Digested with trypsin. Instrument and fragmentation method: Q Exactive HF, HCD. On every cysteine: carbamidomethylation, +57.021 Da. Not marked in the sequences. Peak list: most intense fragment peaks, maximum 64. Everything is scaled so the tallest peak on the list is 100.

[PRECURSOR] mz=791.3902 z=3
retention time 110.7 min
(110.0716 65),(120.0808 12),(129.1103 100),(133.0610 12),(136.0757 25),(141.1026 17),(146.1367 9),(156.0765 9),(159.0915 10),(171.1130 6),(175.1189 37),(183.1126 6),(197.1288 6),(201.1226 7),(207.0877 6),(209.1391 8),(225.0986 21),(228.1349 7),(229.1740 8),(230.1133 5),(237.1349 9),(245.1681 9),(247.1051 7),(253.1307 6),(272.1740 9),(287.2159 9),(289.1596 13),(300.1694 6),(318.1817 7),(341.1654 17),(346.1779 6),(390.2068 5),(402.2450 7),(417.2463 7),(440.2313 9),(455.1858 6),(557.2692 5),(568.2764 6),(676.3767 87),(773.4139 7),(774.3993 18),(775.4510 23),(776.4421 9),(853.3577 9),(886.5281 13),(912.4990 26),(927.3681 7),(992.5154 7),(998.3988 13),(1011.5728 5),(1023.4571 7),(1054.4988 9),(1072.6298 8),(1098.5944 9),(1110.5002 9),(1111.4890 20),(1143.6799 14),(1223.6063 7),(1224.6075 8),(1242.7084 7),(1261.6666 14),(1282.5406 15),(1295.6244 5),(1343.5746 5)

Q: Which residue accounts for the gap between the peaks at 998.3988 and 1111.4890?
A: The separation is 113.0902, consistent with leucine or isoleucine (L/I) at residue mass 113.0841.

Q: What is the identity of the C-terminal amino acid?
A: R (arginine).

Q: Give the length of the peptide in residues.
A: A total of 21 residues.

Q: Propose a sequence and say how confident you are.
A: HSTELEDDAIYSVHVPAGLYR
Certainty: 99%

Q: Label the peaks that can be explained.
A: y1 175.1189, y6 676.3767, y7 775.4510, y8 912.4990, y9 1011.5728, y10 1098.5944, y11 1261.6666, b2 225.0986, b4 455.1858, b5 568.2764, b8 927.3681, b9 998.3988, b10 1111.4890, b2-H2O 207.0877, b12-H2O 1343.5746, internal GL 171.1130, internal VP 197.1288, internal VH-CO 209.1391, internal VH 237.1349, imm. H 110.0716, imm. Y 136.0757